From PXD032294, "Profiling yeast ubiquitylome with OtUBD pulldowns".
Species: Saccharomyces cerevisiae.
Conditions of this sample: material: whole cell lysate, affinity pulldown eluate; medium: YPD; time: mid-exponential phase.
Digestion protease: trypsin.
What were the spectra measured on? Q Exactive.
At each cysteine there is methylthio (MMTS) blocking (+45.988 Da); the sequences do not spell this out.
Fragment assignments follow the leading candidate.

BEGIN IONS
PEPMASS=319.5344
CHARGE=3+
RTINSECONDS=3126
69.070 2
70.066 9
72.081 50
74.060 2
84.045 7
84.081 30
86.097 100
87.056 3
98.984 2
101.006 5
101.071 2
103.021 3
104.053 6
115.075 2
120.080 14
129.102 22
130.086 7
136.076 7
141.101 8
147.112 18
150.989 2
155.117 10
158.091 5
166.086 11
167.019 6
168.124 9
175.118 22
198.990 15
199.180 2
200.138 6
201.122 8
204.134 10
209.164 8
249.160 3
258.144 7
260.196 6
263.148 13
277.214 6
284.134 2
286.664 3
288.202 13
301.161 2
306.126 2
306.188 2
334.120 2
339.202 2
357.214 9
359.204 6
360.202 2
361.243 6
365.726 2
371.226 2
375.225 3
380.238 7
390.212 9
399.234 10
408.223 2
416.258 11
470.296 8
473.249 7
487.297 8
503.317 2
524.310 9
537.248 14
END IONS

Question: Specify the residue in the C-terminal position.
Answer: Residue: arginine (R).

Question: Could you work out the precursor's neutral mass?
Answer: Evaluating 3 × (m/z − 1.00728) gives 955.581 Da.

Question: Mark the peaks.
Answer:
175.118	y1+
288.202	y2+
416.258	y3+
487.297	y4+
258.144	b2+
357.214	b3+
470.296	b4+
158.091	y1-NH3+
399.234	y3-NH3+
339.202	b3-H2O+
524.310	b5-NH3+
72.081	V immonium
84.045	E-H2O immonium
84.081	K-NH3 immonium
86.097	L/I immonium
101.071	Q immonium

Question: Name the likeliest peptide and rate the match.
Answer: KEVLAQIR, probability 99%

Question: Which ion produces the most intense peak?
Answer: m/z 86.097: L/I immonium, the immonium ion of leucine or isoleucine.

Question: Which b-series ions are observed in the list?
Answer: b2, b3 and b4.

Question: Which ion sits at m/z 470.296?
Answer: The ion b4+ gives the peak at m/z 470.296; it corresponds to the first 4 residues (KEVL), charge 1+.